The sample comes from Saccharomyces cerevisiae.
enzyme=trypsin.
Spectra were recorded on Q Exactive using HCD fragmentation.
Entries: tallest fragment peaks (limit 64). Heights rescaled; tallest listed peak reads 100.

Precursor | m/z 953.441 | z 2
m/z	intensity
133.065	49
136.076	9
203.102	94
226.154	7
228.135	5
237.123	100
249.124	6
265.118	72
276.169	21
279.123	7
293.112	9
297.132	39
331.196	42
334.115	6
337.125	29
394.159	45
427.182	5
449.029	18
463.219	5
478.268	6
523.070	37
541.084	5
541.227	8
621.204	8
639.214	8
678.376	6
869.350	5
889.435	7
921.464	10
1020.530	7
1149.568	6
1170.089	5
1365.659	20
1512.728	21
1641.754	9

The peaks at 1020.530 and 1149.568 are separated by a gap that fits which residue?
Between the peaks lies a gap of 129.038, matching glutamate (E), for which the residue mass is 129.043.

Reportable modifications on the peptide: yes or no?
No.

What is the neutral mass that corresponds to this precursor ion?
From (m/z − 1.00728) × 2 we get 1904.867 Da.

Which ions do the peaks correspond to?
y(2) +PS at 203.102 | y(3) +K at 331.196 | y(4) +F at 478.268 | y(6) +SL at 678.376 | y(8) +QD at 921.464 | y(9) +V at 1020.530 | y(10) +E at 1149.568 | y(12) +SE at 1365.659 | y(13) +F at 1512.728 | y(14) +E at 1641.754 | b(2) +TY at 265.118 | b(3) +E at 394.159 | b(4) +F at 541.227 | a(2) at 237.123 | int. KP at 226.154 | int. VQ at 228.135 | int. FK at 276.169 | int. YE at 293.112 | int. DSLF at 463.219 | imm(Y) at 136.076

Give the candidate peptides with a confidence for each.
TYEFSEEVQDSLFKPS
Estimated probability: 99%

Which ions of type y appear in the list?
y2, y3, y4, y6, y8, y9, y10, y12, y13 and y14.